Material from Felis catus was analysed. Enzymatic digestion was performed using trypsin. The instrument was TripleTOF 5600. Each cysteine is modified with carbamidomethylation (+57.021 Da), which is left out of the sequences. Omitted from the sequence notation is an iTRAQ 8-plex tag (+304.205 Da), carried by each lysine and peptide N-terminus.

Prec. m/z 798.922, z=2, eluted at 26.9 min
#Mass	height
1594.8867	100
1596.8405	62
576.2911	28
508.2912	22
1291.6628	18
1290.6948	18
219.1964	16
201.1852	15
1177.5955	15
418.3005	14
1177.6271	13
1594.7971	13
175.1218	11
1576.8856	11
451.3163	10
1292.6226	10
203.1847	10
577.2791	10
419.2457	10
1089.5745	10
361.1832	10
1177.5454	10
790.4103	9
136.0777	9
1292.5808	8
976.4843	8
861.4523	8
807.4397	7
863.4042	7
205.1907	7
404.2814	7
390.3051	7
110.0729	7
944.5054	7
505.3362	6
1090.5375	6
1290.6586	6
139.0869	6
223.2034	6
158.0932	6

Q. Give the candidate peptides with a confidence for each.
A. NYAHALDGLYR 99%

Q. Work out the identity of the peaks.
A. imm H = 110.0729 | imm Y = 136.0777 | y1-NH3 = 158.0932 | y1 = 175.1218 | y4 = 508.2912 | b4 = 790.4103 | y7 = 807.4397 | b5 = 861.4523 | y8 = 944.5054 | b7 = 1089.5745

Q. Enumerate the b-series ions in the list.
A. b4, b5 and b7.

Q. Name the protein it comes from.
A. Large ribosomal subunit protein bL12 oligomerization domain-containing protein (MRPL12, A0ABI7ZN58), residues 269 to 279.